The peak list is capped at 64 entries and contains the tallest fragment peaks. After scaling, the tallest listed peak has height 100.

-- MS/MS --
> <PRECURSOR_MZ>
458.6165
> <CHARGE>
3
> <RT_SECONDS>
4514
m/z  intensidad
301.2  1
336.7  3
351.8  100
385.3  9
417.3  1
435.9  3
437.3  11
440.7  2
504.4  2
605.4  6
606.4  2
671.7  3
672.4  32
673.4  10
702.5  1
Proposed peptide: (tmtpro)-GAAPAPPGK(tmtpro)
Confidence: 90%
Formula: C50[13C]14H106N12[15N]4O16
Cleavages seen: 3 of 8
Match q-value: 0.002
Protein's organism: Homo sapiens
Fragment matches:
- y4(2+), 351.8
- b5, 672.4
- b5+i, 673.4
- b6(2+), 385.3
- y3, 605.4
- b5(2+), 336.7
- y6(2+), 435.9
- b3, 504.4
- y3+i, 606.4
- y4, 702.5

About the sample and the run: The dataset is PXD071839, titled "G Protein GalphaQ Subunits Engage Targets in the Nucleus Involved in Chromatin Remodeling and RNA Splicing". The sample derives from Homo sapiens. Sample details: strain: HEK293A; material: cells; extract: streptavidin pulldown of biotinylated proteins; multiplexed conditions: Galphaq(Q209L)-TurboID, Galphaq(wild type)-TurboID, TurboID-CaaX control. Peptides were produced with trypsin as the protease. Note that the data were acquired on Orbitrap Fusion with CID fragmentation. Fragment masses are of low resolution, good to about 0.5 m/z.